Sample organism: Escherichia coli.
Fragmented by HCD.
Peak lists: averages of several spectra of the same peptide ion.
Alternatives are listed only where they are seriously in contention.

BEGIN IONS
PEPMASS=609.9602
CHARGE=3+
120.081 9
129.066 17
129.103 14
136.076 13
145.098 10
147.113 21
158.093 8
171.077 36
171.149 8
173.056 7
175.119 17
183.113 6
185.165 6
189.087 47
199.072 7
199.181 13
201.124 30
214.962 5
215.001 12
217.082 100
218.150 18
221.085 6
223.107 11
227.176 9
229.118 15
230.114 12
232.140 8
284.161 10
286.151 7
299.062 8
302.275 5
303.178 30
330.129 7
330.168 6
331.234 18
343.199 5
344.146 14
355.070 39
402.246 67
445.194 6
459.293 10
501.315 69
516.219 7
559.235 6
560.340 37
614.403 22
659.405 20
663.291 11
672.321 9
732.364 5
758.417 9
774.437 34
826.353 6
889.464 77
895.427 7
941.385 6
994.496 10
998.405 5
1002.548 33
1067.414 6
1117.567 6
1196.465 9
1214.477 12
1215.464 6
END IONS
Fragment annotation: 175.119: y1 +R, 232.140: y2 +G, 303.178: y3 +A, 402.246: y4 +V, 501.315: y5 +V, 614.403: y6 +I, 516.219: b4, 663.291: b5 +F, 826.353: b6 +Y, 941.385: b7 +D, 998.405: b8 +G, 1214.477: b10 +SE, 158.093: y1-NH3, 286.151: y3-NH3, 1067.414: b9-H2O, 1196.465: b10-H2O, 223.107: a2, 330.168: internal SEI, 120.081: F immonium, 136.076: Y immonium, 1215.464: b10 iso1
Candidate: SYQHFYDGSEIVVAGR
Estimated confidence: 99%
Mods: none; Chemical formula: C82H118N22O26; Stretches of unproven order: S1-H4, S9-E10